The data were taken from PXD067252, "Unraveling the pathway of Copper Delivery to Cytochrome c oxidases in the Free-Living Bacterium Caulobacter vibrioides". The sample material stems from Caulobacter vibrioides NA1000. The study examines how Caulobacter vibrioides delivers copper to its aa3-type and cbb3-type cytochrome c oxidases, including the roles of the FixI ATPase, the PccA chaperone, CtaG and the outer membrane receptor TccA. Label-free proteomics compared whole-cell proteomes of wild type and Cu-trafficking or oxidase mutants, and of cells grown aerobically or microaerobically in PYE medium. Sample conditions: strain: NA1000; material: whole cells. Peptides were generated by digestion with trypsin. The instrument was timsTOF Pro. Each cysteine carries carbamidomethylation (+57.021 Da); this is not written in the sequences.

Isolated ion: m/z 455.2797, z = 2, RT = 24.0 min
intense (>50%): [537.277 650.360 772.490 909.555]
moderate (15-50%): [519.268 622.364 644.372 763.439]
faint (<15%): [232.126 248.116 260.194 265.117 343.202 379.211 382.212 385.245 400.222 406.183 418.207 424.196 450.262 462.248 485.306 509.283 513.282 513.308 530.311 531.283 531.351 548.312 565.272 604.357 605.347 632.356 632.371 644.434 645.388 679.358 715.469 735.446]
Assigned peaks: 260.194 is y2 +IK, 531.351 is y5 +TGI, 644.434 is y6 +I, 715.469 is y7 +A, 772.490 is y8 +G, 379.211 is b4, 537.277 is b6 +TG, 650.360 is b7 +I, 763.439 is b8 +I, 248.116 is b3-H2O, 462.248 is b5-H2O, 519.268 is b6-H2O, 632.356 is b7-H2O, 509.283 is a6, 622.364 is a7, 735.446 is a8, 909.555 is parent, 385.245 is internal ITGI
Sequence: HGAITGIIK (confidence 0.99)
Modified residues: none | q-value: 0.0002 | Protein's organism: Caulobacter vibrioides | Neutral mass: 908.545 Da | Stretches of unproven order: T5-G6